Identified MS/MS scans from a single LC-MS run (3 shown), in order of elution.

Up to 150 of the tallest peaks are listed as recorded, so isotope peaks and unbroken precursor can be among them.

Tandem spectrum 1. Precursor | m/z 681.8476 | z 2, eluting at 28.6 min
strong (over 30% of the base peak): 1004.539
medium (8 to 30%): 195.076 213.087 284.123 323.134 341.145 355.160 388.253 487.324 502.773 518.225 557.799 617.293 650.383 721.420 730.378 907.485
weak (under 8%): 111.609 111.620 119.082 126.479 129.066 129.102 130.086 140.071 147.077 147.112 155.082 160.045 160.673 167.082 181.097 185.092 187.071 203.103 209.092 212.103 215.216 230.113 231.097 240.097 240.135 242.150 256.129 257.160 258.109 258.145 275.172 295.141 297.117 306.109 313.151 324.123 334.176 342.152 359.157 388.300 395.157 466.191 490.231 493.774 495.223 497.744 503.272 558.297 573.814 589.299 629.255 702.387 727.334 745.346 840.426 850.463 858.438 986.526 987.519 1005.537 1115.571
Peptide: ETQPGEAYVIQK
Chance of being right: 0.99
Lower-ranked matches: none close
Assigned peaks:
129.102,y1-H2O
130.086,y1-NH3
147.112,y1
155.082,internal PG
187.071,internal GE
203.103,a2
212.103,internal TQ-H2O
213.087,b2-H2O
230.113,internal TQ
231.097,b2
240.097,internal GEA-H2O
242.150,internal IQ
257.160,y2-H2O
258.109,internal GEA
258.145,y2-NH3
275.172,y2
284.123,internal PGE
334.176,internal AYV
341.145,b3-H2O
342.152,b3-H2O 13C
355.160,internal PGEA
359.157,b3
388.253,y3
487.324,y4
495.223,b5-H2O
502.773,y9²⁺
503.272,y9²⁺ 13C
518.225,internal PGEAY
557.799,y10-H2O²⁺
558.297,y10-H2O²⁺ 13C
617.293,internal PGEAYV
650.383,y5
721.420,y6
850.463,y7
907.485,y8
986.526,y9-H2O
1004.539,y9
1005.537,y9 13C
1115.571,y10-NH3

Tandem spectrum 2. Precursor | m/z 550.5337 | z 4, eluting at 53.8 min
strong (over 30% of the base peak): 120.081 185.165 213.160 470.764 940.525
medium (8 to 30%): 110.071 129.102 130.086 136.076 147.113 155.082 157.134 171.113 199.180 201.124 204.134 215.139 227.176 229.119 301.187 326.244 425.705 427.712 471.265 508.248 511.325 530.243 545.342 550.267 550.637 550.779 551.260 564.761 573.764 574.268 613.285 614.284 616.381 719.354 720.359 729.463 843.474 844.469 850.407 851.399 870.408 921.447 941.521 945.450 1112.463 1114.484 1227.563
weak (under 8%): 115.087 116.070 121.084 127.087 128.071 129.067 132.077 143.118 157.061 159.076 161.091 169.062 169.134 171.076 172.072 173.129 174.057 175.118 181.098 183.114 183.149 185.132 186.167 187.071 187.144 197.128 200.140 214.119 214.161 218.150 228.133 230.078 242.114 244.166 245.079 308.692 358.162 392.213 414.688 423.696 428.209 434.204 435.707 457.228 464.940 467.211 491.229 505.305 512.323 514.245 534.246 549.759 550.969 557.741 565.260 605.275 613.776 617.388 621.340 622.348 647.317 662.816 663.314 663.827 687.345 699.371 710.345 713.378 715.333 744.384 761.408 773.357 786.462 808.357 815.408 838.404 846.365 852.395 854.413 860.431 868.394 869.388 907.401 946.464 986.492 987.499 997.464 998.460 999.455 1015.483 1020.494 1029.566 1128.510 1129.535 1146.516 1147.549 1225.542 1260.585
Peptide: MDDQRVTVNSLPGFQPIGPK
Chance of being right: 0.99
Lower-ranked matches: none close
Assigned peaks:
120.081,Imm-F
121.084,Imm-F 13C
129.102,y1-H2O
130.086,y1-NH3
147.113,y1
244.166,y2
301.187,y3
414.688,b7-H2O²⁺
423.696,b7²⁺
470.764,y9²⁺
471.265,y9²⁺ 13C
511.325,y5
512.323,y5 13C
530.243,b9²⁺
564.761,b10-H2O²⁺
565.260,b10-H2O²⁺ 13C
573.764,b10²⁺
786.462,y7
843.474,y8
846.365,b7
940.525,y9
941.521,y9 13C
945.450,b8
1128.510,b10-H2O
1146.516,b10
Likely co-fragmented peptide: DAAHLLNDALAIREK/3 at m/z 550.64, with b2 187.071, b5 508.248, y4 545.342, y5 616.381, b6 621.340, y6 729.463, b8 850.407, b9 921.447, y9 1029.566

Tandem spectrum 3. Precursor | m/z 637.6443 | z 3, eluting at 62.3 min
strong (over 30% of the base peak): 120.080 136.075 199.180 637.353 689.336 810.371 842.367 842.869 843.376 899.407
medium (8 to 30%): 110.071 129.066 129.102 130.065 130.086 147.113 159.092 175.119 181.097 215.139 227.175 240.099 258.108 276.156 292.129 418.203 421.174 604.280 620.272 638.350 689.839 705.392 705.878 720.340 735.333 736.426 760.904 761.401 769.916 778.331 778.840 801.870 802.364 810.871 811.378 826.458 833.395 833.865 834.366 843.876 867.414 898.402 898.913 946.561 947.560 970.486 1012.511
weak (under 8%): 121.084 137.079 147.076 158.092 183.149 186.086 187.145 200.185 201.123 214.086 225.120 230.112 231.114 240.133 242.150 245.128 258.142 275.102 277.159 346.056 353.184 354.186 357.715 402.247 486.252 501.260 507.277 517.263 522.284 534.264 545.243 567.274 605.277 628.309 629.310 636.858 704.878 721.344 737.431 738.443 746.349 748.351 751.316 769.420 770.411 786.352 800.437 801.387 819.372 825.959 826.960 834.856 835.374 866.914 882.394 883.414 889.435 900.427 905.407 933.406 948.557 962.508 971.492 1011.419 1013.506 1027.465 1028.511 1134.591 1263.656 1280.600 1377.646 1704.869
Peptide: YQEIPFYHIWSGSQR
Chance of being right: 0.99
Lower-ranked matches: none close
Assigned peaks:
110.071,Imm-H
120.080,Imm-F
121.084,Imm-F 13C
136.075,Imm-Y
137.079,Imm-Y 13C
158.092,y1-NH3
159.092,Imm-W
175.119,y1
275.102,b2-NH3
292.129,b2
421.174,b3
534.264,b4
567.274,y9²⁺
689.336,b10²⁺
689.839,b10²⁺ 13C
720.340,y6
721.344,y6 13C
801.387,y13-H2O²⁺
970.486,y8
971.492,y8 13C
1280.600,y10
1377.646,b10

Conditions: The study covers Homo sapiens and Mus musculus. Mouse cerebellum lysed in 8 M urea, in-solution trypsin digestion, label-free nLC-ESI-MS/MS on Orbitrap Exploris 480; sacsin immunoprecipitation eluates from differentiated SH-SY5Y cells analysed on Q Exactive HF. Sample conditions: strain: C57BL/6; material: cerebellum; genotype: wild type; extract: whole tissue lysate (8 M urea); method: Orbitrap Exploris 480. For digestion, trypsin was used. The spectra were recorded with HCD fragmentation.